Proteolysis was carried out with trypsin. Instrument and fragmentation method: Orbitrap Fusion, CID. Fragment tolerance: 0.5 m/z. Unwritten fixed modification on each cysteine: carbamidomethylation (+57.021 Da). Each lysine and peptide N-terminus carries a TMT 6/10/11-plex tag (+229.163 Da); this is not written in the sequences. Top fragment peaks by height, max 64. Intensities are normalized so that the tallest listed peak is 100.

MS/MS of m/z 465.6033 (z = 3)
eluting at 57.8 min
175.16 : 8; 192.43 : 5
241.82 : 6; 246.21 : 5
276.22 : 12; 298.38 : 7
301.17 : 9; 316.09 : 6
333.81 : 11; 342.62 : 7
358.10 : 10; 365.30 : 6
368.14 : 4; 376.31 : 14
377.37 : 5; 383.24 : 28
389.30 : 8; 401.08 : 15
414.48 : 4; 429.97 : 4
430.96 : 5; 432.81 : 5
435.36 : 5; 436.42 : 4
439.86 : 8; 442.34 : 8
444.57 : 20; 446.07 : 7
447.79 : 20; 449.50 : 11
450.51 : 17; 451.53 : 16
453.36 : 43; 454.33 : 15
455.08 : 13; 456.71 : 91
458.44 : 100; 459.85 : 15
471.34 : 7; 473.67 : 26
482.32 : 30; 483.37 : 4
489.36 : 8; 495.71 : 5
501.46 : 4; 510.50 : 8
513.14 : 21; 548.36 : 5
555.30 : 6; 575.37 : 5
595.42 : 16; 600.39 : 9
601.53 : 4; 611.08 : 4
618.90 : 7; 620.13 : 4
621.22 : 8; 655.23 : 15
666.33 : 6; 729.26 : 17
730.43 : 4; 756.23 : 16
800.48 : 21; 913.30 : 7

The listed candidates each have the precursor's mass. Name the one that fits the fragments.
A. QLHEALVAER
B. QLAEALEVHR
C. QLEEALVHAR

C
b and y ions matched to peaks: 5 for A, 4 for B and 18 for C.

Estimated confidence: near certain
Assignments: y1 +R = 175.16 | y2 +A = 246.21 | y3 +H = 383.24 | y4 +V = 482.32 | y5 +L = 595.42 | y5^2+ = 298.38 | y6^2+ +A = 333.81 | b2 +QL = 471.34 | b3 +E = 600.39 | b5 +EA = 800.48 | b5^2+ = 401.08 | b8^2+ +LVH = 575.37 | b9^2+ +A = 611.08 | y9-H2O^2+ = 510.50 | b2-H2O = 453.36 | parent-H2O^3+ = 459.85 | y4 isotope = 483.37 | b3 isotope = 601.53